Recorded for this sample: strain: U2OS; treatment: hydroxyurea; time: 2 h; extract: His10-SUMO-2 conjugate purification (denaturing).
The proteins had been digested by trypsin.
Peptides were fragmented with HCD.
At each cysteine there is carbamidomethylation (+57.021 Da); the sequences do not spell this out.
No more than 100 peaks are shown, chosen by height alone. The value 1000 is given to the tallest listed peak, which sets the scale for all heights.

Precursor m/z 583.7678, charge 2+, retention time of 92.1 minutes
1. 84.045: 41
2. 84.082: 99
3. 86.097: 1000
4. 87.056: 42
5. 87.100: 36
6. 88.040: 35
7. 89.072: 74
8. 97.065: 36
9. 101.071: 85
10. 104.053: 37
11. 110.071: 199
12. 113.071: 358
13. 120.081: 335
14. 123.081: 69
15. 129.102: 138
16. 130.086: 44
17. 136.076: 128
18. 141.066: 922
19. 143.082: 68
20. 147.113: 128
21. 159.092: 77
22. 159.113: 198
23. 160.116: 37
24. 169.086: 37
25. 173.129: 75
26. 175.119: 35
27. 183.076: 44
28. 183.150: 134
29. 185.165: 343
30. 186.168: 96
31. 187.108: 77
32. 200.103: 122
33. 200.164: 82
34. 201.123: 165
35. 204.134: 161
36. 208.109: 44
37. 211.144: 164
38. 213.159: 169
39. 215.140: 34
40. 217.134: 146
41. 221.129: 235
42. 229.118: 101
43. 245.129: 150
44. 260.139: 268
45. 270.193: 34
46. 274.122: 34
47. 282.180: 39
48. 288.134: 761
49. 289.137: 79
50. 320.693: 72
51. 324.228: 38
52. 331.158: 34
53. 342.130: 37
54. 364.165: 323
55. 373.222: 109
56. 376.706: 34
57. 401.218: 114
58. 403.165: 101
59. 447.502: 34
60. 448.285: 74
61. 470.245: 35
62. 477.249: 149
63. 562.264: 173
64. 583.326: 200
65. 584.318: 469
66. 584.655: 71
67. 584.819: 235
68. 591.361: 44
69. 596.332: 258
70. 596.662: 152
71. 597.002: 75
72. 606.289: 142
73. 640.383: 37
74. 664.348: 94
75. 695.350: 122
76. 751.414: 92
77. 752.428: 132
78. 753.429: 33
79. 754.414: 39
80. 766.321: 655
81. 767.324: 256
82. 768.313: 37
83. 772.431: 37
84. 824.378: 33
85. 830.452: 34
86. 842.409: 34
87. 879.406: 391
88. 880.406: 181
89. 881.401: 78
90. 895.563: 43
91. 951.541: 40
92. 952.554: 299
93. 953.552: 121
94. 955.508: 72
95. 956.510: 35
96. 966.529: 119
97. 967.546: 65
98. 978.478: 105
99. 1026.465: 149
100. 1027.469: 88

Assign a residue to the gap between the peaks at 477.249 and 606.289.
Gap of 129.040 observed, consistent with residue mass 129.043 for glutamate (E).

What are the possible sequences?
{"[+43.0058]-PFICEICGK": "strong, 90%"}

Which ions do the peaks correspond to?
y1 = 147.113 | y2 = 204.134 | y3 = 364.165 | y4 = 477.249 | y5 = 606.289 | y6 = 766.321 | y7 = 879.406 | y8 = 1026.465 | b1 = 141.066 | b2 = 288.134 | b3 = 401.218 | y1-H2O = 129.102 | y1-NH3 = 130.086 | y2-NH3 = 187.108 | a1 = 113.071 | a2 = 260.139 | a3 = 373.222 | internal IC = 274.122 | internal ICE = 403.165 | immonium E-H2O = 84.045 | immonium K-NH3 = 84.082 | immonium L/I = 86.097 | immonium F = 120.081 | immonium L/I 13C = 87.100 | b2 13C = 289.137 | y6 13C = 767.324 | y7 13C = 880.406 | y8 13C = 1027.469